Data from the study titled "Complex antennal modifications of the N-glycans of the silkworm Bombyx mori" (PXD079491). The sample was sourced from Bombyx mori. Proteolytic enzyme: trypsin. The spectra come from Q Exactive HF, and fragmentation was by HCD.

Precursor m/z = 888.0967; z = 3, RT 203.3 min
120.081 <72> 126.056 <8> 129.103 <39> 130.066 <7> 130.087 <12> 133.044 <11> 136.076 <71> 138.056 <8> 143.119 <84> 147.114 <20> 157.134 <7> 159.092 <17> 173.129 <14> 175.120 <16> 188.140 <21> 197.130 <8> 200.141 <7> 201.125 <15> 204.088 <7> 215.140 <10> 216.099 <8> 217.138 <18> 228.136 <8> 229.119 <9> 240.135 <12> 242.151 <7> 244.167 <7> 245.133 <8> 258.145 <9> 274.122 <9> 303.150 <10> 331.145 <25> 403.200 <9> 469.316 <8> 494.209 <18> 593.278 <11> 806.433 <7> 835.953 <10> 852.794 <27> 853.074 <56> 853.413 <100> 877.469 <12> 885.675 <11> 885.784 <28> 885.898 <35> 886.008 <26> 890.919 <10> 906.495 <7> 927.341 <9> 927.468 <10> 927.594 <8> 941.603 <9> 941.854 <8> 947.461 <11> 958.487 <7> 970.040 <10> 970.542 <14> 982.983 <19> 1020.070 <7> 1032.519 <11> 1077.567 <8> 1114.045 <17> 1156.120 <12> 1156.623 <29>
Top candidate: [+57.0215]-LC[+57.0215]YVALDFEQEMQTAAASTSLEK (confidence 0.35)
Annotated peaks:
120.081 <72> [F immonium] 126.056 <8> [?] 129.103 <39> [y1-H2O] 130.066 <7> [?] 130.087 <12> [y1-NH3] 133.044 <11> [C(cam) immonium] 136.076 <71> [Y immonium] 138.056 <8> [?] 143.119 <84> [a1] 147.114 <20> [y1] 157.134 <7> [?] 159.092 <17> [?] 173.129 <14> [?] 175.120 <16> [?] 188.140 <21> [?] 197.130 <8> [?] 200.141 <7> [?] 201.125 <15> [?] 204.088 <7> [?] 215.140 <10> [?] 216.099 <8> [?] 217.138 <18> [?] 228.136 <8> [?] 229.119 <9> [?] 240.135 <12> [?] 242.151 <7> [?] 244.167 <7> [?] 245.133 <8> [?] 258.145 <9> [y2-H2O] 274.122 <9> [?] 303.150 <10> [a2] 331.145 <25> [b2] 403.200 <9> [?] 469.316 <8> [?] 494.209 <18> [b3] 593.278 <11> [b4] 806.433 <7> [y8] 835.953 <10> [?] 852.794 <27> [?] 853.074 <56> [?] 853.413 <100> [?] 877.469 <12> [y9] 885.675 <11> [?] 885.784 <28> [?] 885.898 <35> [?] 886.008 <26> [?] 890.919 <10> [?] 906.495 <7> [?] 927.341 <9> [?] 927.468 <10> [?] 927.594 <8> [?] 941.603 <9> [?] 941.854 <8> [?] 947.461 <11> [?] 958.487 <7> [?] 970.040 <10> [?] 970.542 <14> [?] 982.983 <19> [?] 1020.070 <7> [?] 1032.519 <11> [?] 1077.567 <8> [?] 1114.045 <17> [?] 1156.120 <12> [?] 1156.623 <29> [?]